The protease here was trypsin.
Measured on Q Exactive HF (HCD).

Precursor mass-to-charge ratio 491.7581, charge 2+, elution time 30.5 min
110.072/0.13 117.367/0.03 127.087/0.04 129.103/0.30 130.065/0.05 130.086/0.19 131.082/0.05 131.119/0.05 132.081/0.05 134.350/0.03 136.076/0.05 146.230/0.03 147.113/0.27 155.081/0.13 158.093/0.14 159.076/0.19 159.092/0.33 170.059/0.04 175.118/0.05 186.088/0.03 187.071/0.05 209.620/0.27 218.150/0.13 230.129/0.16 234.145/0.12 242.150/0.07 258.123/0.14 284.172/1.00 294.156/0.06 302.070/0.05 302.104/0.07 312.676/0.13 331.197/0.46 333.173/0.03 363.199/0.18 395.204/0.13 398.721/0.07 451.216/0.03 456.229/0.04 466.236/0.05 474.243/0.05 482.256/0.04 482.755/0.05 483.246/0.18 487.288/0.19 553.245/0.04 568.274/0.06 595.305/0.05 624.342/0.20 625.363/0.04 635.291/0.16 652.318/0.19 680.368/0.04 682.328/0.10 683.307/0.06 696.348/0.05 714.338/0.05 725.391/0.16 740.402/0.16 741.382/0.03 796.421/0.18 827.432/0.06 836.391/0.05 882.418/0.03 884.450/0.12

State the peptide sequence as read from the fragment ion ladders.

For precursor m/z 491.7581 and charge 2+: neutral mass 981.502 Da.

y ions read from the C-terminal end; the starting point is water plus a proton (19.018):
y1 147.113: +128.095 = K
y2 234.145: +87.032 = S
y3 331.197: +97.052 = P
y? 487.288: +156.091 = a gap (could be R, or G + V, in either order)
y? 624.342: +137.054 = H
y? 725.391: +101.049 = T
y? 796.421: +71.030 = A
Final y -> MH+: 186.09 = W

b-ion ladder, read starting at the N-terminus, from a single proton (1.007):
b2 258.123: +257.116 = a gap (could be A + W, or E + Q, in either order)
b? 553.245: +295.122 = residues left unassigned
b? 652.318: +99.073 = V
b? 836.391: +184.073 = a gap (could be P + S, in either order)
Mass difference, last b ion to MH+ minus H2O: 128.11 = K

From b 553.245, y 487.288 and the neutral mass: 57.02 = G

Peptide: WATHGVPSK | calculated mass: 981.503 Da.

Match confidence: 99%
Peaks accounted for:
110.072 → imm(H)
129.103 → y1-H2O+
130.086 → y1-NH3+
147.113 → y1+
159.092 → imm(W)
230.129 → a2+
234.145 → y2+
258.123 → b2+
294.156 → int. HGV
312.676 → y6++
331.197 → y3+
363.199 → y7++
395.204 → int. THGV
398.721 → y8++
482.755 → parent-H2O++
483.246 → parent-NH3++
487.288 → y5+
553.245 → b5+
624.342 → y6+
652.318 → b6+
725.391 → y7+
796.421 → y8+
836.391 → b8+